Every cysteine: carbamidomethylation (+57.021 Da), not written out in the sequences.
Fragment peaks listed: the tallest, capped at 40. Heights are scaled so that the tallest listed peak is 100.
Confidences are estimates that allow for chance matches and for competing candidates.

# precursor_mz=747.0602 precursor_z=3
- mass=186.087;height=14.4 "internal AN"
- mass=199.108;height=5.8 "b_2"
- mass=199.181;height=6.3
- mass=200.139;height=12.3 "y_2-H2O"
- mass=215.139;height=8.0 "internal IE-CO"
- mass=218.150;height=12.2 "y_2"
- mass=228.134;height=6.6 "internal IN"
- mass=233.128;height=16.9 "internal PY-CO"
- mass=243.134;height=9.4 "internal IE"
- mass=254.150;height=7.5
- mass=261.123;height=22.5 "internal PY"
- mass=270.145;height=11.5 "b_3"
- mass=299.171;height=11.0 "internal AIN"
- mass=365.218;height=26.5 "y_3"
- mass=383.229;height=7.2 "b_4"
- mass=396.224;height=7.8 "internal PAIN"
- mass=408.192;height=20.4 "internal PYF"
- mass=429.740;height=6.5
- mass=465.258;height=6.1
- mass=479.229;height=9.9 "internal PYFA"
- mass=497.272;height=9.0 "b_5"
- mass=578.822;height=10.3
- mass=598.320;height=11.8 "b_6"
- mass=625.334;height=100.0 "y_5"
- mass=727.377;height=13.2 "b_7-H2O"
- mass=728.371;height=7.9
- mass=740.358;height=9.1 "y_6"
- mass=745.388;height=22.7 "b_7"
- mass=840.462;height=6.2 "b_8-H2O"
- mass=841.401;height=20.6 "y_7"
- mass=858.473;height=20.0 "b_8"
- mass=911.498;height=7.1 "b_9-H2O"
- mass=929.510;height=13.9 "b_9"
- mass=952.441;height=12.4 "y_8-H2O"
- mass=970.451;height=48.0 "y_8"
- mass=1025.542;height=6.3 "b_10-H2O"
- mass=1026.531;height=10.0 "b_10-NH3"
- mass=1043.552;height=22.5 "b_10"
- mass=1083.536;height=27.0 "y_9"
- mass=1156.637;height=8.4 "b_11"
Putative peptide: TPAINTFIANLIETDPYFAK (confidence 95%)
Modified residues: none
Formula: C105H159N23O31
Calculated mass: 2238.1572 Da
Mass error: +0.7 ppm
Explained intensity: 93%
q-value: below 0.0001
Protein: Bisucaberin biosynthesis protein C (bibC, B6EP94)
Order not shown by the fragments: T1-P2, P16-Y17, A19-K20

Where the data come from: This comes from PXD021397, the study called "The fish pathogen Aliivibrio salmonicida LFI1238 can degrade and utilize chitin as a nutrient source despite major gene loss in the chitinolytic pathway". Sample: Aliivibrio salmonicida LFI1238. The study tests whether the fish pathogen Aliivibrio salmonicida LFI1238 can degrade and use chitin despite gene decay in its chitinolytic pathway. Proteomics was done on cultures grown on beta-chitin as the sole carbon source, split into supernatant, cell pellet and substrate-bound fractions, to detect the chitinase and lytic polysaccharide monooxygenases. The sample: strain: LFI1238; medium: minimal medium with 1% beta-chitin as sole carbon source; time: mid-exponential phase. Digestion was done with trypsin. The instrument was Q Exactive, and the fragmentation method was HCD.